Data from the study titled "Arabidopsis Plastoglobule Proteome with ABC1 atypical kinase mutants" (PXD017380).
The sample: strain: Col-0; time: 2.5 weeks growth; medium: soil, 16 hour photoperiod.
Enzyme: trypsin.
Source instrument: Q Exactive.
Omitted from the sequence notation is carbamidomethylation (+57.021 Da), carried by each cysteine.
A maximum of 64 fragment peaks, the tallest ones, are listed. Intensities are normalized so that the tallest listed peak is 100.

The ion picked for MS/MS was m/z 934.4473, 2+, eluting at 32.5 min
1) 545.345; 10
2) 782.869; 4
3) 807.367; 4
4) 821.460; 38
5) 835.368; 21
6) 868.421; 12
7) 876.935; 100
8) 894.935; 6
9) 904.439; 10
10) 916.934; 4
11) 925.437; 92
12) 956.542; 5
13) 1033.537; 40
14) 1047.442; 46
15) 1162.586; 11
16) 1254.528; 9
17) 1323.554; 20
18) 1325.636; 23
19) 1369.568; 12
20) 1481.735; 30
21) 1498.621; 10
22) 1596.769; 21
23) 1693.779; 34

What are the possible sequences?
N(deam)RDGVYEPDFEKLER, 0.99

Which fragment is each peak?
[(545.345, "y4"), (782.869, "b13++"), (807.367, "a7"), (821.460, "y6"), (835.368, "b7"), (868.421, "y14-NH3++"), (876.935, "y14++"), (925.437, "parent-H2O++"), (1033.537, "y8"), (1047.442, "b9"), (1162.586, "y9"), (1323.554, "b11"), (1325.636, "y10"), (1481.735, "y12"), (1596.769, "y13"), (1693.779, "b14")]

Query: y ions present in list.
y4, y6, y8, y9, y10, y12, y13 and y14.

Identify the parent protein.
Chlorophyll a-b binding protein, chloroplastic (AN1_LOCUS1714, A0A654EA44), residues 209 to 223; it is shared, with other genes numbering 3.

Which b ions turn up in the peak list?
b7, b9, b11, b13 and b14.